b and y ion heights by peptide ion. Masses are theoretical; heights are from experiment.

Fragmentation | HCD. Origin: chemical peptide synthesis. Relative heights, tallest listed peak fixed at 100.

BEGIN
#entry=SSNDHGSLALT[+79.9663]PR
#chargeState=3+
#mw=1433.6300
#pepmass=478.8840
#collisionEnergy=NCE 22
Peak m/z	Abundance	Annotation
175.071	22.0	b2+
272.172	77.0	y2+
283.639	22.0	y4++
319.157	23.0	y5++
343.130	4.0	b7++
375.699	7.0	y6++
399.672	12.0	b8++
435.191	19.0	b9++
453.186	23.0	y3+
516.255	8.0	y9++
566.270	60.0	y4+
573.769	5.0	y10++
630.790	100.0	y11++
637.307	64.0	y5+
674.306	64.0	y12++
685.254	27.0	b7+
750.391	8.0	y6+
798.338	29.0	b8+
869.375	27.0	b9+
END

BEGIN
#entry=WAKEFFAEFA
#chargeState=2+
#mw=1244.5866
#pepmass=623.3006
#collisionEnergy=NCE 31
Peak m/z	Abundance	Annotation
237.123	100.0	y2+
258.124	7.0	b2+
366.166	5.0	y3+
386.219	4.0	b3+
405.203	7.0	b6++
440.721	3.0	b7++
505.243	11.0	b8++
515.261	7.0	b4+
662.330	9.0	b5+
809.398	15.0	b6+
880.435	25.0	b7+
988.477	5.0	y8+
1009.478	70.0	b8+
1059.515	4.0	y9+
END

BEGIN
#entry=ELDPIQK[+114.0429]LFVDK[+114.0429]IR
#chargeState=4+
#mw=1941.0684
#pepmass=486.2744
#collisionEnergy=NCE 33
Peak m/z	Abundance	Annotation
175.119	18.0	y1+
243.134	3.0	b2+
265.674	3.0	y3++
288.203	21.0	y2+
323.188	3.0	y4++
358.161	7.0	b3+
372.722	7.0	y5++
446.256	6.0	y6++
455.214	5.0	b4+
530.341	21.0	y3+
568.298	2.0	b5+
623.867	6.0	y8++
645.368	100.0	y4+
687.896	3.0	y9++
696.356	3.0	b6+
744.436	55.0	y5+
891.505	33.0	y6+
1004.589	15.0	y7+
END

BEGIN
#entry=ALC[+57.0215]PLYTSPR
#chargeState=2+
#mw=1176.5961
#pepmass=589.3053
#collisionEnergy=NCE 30
Peak m/z	Abundance	Annotation
175.119	1.0	y1+
185.128	9.0	b2+
272.172	3.0	y2+
345.159	15.0	b3+
359.204	3.0	y3+
417.229	12.0	y7++
460.251	11.0	y4+
497.245	27.0	y8++
623.315	18.0	y5+
736.399	10.0	y6+
833.452	100.0	y7+
993.482	17.0	y8+
END

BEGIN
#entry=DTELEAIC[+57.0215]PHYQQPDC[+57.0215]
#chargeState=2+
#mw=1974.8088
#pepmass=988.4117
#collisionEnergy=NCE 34
Peak m/z	Abundance	Annotation
179.048	47.0	y1+
217.082	27.0	b2+
294.075	45.0	y2+
346.124	54.0	b3+
391.128	100.0	y3+
459.209	21.0	b4+
519.187	8.0	y4+
588.251	17.0	b5+
647.245	3.0	y5+
659.288	24.0	b6+
772.372	6.0	b7+
810.309	3.0	y6+
947.368	22.0	y7+
1044.420	21.0	y8+
1166.515	4.0	b10+
1204.451	17.0	y9+
1317.535	6.0	y10+
1388.572	9.0	y11+
1457.637	8.0	b12+
1517.615	8.0	y12+
1585.695	6.0	b13+
END

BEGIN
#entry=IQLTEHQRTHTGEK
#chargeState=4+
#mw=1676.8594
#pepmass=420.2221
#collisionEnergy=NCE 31
Peak m/z	Abundance	Annotation
147.113	34.4	y1+
242.150	24.6	b2+
276.155	4.9	y2+
333.177	11.5	y3+
365.188	11.5	y9+++
408.202	4.9	y10+++
414.720	8.2	y7++
434.225	18.0	y4+
441.885	27.9	y11+++
468.244	11.5	b12+++
478.749	26.2	y8++
479.580	39.4	y12+++
511.259	18.0	b13+++
522.266	3.3	y13+++
547.279	55.8	y9++
571.283	4.9	y5+
611.800	41.0	y10++
662.324	100.0	y11++
672.331	4.9	y6+
718.866	11.5	y12++
828.432	3.3	y7+
956.491	3.3	y8+
END

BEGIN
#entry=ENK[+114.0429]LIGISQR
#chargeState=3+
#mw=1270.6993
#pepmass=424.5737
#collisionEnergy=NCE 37
Peak m/z	Abundance	Annotation
175.119	22.0	y1+
244.093	1.0	b2+
303.178	6.0	y2+
390.210	57.0	y3+
485.272	2.0	b8++
486.231	9.0	b3+
503.294	13.0	y4+
560.315	100.0	y5+
599.315	3.0	b4+
673.399	18.0	y6+
786.483	3.0	y7+
END

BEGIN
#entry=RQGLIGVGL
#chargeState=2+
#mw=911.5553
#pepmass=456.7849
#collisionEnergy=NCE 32
Peak m/z	Abundance	Annotation
132.102	46.0	y1+
189.123	76.0	y2+
228.140	1.0	b4++
284.682	1.0	b5++
288.192	3.0	y3+
313.193	3.0	b6++
342.188	3.0	b3+
345.213	1.0	y4+
455.272	24.0	b4+
568.357	21.0	b5+
625.378	100.0	b6+
724.446	55.0	b7+
781.468	35.0	b8+
END

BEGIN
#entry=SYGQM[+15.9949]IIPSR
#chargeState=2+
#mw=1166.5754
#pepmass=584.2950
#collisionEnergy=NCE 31
Peak m/z	Abundance	Annotation
175.119	7.0	y1+
251.103	15.0	b2+
262.151	3.0	y2+
308.124	3.0	b3+
359.204	100.0	y3+
366.707	5.0	y6++
430.737	2.0	y7++
436.183	4.0	b4+
459.247	1.0	y8++
472.288	31.0	y4+
540.779	3.0	y9++
583.218	5.0	b5+
585.372	31.0	y5+
696.302	5.0	b6+
732.407	27.0	y6+
809.386	1.0	b7+
860.466	3.0	y7+
917.487	24.0	y8+
END